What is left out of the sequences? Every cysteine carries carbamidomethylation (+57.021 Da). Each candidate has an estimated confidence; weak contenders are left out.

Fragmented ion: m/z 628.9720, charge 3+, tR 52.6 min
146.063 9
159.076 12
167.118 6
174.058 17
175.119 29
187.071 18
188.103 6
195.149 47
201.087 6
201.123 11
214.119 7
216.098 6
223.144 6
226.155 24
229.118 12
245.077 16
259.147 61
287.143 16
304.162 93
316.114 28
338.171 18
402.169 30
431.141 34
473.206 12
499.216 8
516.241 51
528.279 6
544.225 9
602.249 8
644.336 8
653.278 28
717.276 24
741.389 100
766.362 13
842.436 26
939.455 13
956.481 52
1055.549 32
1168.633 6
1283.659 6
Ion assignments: {"175.119": "y1 +R", "304.162": "y2 +E", "516.241": "y4 +PD", "644.336": "y5 +K", "741.389": "y6 +P", "842.436": "y7 +T", "956.481": "y8 +N", "1055.549": "y9 +V", "528.279": "y9^2", "1168.633": "y10 +I", "1283.659": "y11 +D", "174.058": "b1 +[Acetyl]-M", "287.143": "b2 +L", "402.169": "b3 +D", "473.206": "b4 +A", "602.249": "b5 +E", "717.276": "b6 +D", "499.216": "y4-NH3", "939.455": "y8-NH3", "146.063": "a1", "259.147": "a2", "159.076": "DA-CO internal", "187.071": "DA internal", "188.103": "NT-CO internal", "201.087": "AE internal", "201.123": "LD-CO internal", "214.119": "VN internal", "216.098": "NT internal", "226.155": "PK internal", "229.118": "LD internal", "245.077": "ED internal", "316.114": "DAE internal", "431.141": "DAED internal"}
Plausible peptides:
  [Acetyl]-MLDAEDIVNTPKPDER, 99%
Matched intensity: 86%
Bonds covered: 14 of 15
Source protein: Alpha-actinin-2 (ACTN2, P35609)
Protein's organism: Homo sapiens
Precursor neutral mass: 1883.894 Da
Order taken from the database: P13-D14

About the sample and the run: The biological material was derived from Homo sapiens. Proteolytic enzyme: trypsin. Peptides were fragmented with HCD.